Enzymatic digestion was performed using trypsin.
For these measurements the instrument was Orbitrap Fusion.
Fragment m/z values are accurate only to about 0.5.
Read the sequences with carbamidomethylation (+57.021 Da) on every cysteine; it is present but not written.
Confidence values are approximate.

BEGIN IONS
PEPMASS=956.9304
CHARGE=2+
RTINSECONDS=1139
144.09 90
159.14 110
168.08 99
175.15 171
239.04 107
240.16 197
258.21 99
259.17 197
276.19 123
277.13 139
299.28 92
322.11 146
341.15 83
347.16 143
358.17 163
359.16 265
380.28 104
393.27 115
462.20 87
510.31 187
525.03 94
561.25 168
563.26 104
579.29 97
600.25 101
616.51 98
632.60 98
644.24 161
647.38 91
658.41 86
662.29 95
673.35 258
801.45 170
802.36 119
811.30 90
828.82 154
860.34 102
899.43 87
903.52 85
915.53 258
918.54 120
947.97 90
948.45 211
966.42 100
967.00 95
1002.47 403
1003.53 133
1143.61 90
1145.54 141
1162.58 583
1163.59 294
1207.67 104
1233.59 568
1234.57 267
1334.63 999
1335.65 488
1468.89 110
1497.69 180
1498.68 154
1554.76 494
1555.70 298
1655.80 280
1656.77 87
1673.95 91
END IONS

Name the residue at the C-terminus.
R (arginine).

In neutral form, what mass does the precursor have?
A neutral mass of 1911.846 Da follows from (m/z − 1.00728) × 2.

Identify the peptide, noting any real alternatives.
ASVTGYTACSNQYYATR [0.99]

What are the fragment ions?
175.15 (y1); 276.19 (y2); 347.16 (y3); 510.31 (y4); 673.35 (y5); 801.45 (y6); 915.53 (y7); 1002.47 (y8); 1162.58 (y9); 1233.59 (y10); 1334.63 (y11); 1497.69 (y12); 1554.76 (y13); 1655.80 (y14); 159.14 (b2); 258.21 (b3); 359.16 (b4); 579.29 (b6); 259.17 (y2-NH3); 1145.54 (y9-NH3); 240.16 (b3-H2O); 341.15 (b4-H2O); 561.25 (b6-H2O); 662.29 (b7-H2O); 947.97 (precursor-H2O^2); 1003.53 (y8 13C); 1163.59 (y9 13C); 1234.57 (y10 13C); 1335.65 (y11 13C); 1498.68 (y12 13C); 1555.70 (y13 13C); 1656.77 (y14 13C)

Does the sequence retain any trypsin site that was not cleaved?
None were missed.

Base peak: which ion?
For m/z 1334.63, the assignment is y11: the last 11 residues (TACSNQYYATR), charge 1+.

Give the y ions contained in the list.
y1, y2, y3, y4, y5, y6, y7, y8, y9, y10, y11, y12, y13 and y14.

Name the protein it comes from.
Trans-sialidase (Nmar_0559, A9A242), residues 175 to 191; it is shared, with other genes numbering 1.